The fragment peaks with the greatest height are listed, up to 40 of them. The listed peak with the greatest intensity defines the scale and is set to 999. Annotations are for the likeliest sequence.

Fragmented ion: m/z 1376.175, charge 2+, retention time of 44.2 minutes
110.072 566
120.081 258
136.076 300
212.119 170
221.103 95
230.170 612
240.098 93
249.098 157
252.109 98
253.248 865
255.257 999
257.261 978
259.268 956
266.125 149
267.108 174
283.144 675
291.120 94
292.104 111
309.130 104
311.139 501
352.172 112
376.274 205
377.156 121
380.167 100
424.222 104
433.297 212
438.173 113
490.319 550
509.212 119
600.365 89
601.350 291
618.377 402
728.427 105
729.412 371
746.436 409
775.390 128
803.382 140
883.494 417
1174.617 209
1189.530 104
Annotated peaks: 283.144 -> a2, 230.170 -> whole tag, 110.072 -> immonium H, 490.319 -> y3, 311.139 -> b2, 883.494 -> y6, 746.436 -> y5, 618.377 -> y4, 729.412 -> y5-NH3, 136.076 -> immonium Y, 601.350 -> y4-NH3, 120.081 -> immonium F, 433.297 -> y2, 1174.617 -> y8, 376.274 -> y1, 267.108 -> internal-HE, 249.098 -> internal-HE-H2O, 266.125 -> internal-QH, 803.382 -> b7, 775.390 -> a7, 509.212 -> internal-NHEQ, 438.173 -> internal-GNHE, 424.222 -> b3, 309.130 -> internal-GNH, 1189.530 -> b10, 380.167 -> internal-AGNH, 252.109 -> internal-NH, 600.365 -> y4-H2O
Best candidate: FYLAGNHEQEFLQYQHQQGGK[TMT6plex]
Estimated probability: 99%
Elemental formula: C122[13C]4H180N33[15N]O36
Backbone bonds with an ion: 11 of 20
Observed mass: 2750.335 Da
Order not fixed by the main ion series: F1-Y2, A4-H7, E8-E10, F11-Q13, Y14-Q15

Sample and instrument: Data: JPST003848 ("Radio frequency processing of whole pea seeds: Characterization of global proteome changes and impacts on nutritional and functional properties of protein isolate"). Organism: Lathyrus oleraceus subsp. oleraceus. The sample: material: seed protein isolate. Peptides were produced with trypsin as the protease. Acquisition was done on Q Exactive.